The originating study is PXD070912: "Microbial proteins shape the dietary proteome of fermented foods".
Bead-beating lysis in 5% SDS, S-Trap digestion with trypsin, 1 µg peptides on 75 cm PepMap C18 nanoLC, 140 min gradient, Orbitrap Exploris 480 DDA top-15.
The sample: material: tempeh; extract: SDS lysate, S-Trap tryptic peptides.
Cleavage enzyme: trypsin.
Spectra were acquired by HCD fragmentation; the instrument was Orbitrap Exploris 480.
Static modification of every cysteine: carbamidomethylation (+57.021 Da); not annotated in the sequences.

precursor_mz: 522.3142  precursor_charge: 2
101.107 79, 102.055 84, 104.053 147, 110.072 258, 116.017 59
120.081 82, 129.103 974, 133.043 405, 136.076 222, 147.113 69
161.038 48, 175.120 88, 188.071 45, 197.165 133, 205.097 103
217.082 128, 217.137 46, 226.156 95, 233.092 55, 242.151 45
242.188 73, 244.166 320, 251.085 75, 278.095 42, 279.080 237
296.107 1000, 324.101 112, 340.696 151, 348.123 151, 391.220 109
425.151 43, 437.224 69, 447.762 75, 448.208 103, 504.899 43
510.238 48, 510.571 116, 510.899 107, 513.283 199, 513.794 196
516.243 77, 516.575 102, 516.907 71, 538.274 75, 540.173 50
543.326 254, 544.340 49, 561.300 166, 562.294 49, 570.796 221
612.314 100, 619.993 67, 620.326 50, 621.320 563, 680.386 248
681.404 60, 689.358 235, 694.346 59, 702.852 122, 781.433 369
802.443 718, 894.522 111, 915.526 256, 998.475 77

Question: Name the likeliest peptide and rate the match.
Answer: {"KILQISGER": "99%"}

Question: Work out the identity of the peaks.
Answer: a1 101.107; Imm-E 102.055; y1 175.120; b2 242.188; y5 561.300; y6 689.358; y7 802.443; y8 915.526

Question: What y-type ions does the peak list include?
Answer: y1, y5, y6, y7 and y8.

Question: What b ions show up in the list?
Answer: b2.

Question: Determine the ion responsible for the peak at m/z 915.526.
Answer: The m/z 915.526 peak is y8, meaning the last 8 residues (ILQISGER), charge 1+.

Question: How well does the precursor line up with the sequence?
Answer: Referenced to the computed m/z of 522.3140, the error is +0.3 ppm.